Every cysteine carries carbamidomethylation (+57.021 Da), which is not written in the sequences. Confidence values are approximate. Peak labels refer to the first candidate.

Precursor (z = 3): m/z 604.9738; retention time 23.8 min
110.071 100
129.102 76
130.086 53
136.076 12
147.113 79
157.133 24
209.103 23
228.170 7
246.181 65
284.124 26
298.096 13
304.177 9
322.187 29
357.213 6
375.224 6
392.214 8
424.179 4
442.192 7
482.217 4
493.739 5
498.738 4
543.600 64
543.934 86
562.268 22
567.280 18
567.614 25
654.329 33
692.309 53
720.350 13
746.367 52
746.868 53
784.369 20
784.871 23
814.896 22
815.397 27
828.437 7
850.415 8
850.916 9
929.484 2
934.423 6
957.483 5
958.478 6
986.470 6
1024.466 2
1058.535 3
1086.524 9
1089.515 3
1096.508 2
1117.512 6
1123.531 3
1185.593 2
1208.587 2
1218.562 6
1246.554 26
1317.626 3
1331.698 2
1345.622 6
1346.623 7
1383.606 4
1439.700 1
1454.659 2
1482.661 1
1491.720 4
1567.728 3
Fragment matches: 110.071 [H immonium], 129.102 [y1-18], 130.086 [y1-17], 147.113 [y1], 157.133 [a2], 209.103 [internal AH], 228.170 [y2-18], 246.181 [y2], 298.096 [internal HC], 304.177 [b3-18], 322.187 [b3], 357.213 [y3-18], 375.224 [y3], 482.217 [b4], 543.600 [y13^3], 543.934 [y13^3 M+1], 567.280 [y14^3], 567.614 [y14^3 M+1], 654.329 [b11^2], 746.367 [y12^2], 746.868 [y12^2 M+1], 784.369 [b13^2], 784.871 [b13^2 M+1], 814.896 [y13^2], 815.397 [y13^2 M+1], 850.415 [y14^2], 850.916 [y14^2 M+1], 1208.587 [b10], 1331.698 [y11], 1491.720 [y12], 1567.728 [b13]
Peptide call: LAHCEELRAQVMEVK, 0.99
Modifications: only the fixed ones; Elemental formula: C76H129N23O24S2; Monoisotopic mass: 1811.9022 Da; Precursor error: -1.5 ppm; Explained intensity: 78%; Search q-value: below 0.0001; Precursor neutral mass: 1811.900 Da; Residues the ladder does not order: E5-Q10

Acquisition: The sample comes from Homo sapiens. Digestion of the proteins employed trypsin. The data were collected using HCD fragmentation.